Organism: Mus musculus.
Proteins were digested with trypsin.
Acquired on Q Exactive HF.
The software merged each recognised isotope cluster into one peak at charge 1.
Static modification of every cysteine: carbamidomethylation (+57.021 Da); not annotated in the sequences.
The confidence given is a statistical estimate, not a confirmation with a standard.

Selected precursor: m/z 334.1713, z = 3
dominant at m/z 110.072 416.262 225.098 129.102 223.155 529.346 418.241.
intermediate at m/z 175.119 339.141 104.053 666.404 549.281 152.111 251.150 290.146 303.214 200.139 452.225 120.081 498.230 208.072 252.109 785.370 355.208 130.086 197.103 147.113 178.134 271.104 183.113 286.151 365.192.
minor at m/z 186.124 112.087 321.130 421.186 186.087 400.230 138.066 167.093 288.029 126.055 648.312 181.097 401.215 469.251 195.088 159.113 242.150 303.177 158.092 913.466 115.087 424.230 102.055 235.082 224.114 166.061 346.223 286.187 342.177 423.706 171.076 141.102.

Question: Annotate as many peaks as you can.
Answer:
147.113  y1+ +K
303.214  y2+ +R
152.111  y2++
418.241  y3+ +D
549.281  y4+ +M
913.466  y7+ +HNL
225.098  b2+ +SH
339.141  b3+ +N
452.225  b4+ +L
129.102  y1-H2O+
130.086  y1-NH3+
286.187  y2-NH3+
400.230  y3-H2O+
401.215  y3-NH3+
321.130  b3-H2O+
197.103  a2+
424.230  a4+
224.114  int(HN-CO)
252.109  int(HN)
365.192  int(HNL)
104.053  immonium M
110.072  immonium H
112.087  immonium R-NH3

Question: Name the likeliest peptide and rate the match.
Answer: SHNLMDRK
Reliability: confident, 99%

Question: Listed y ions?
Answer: y1, y2, y3, y4 and y7.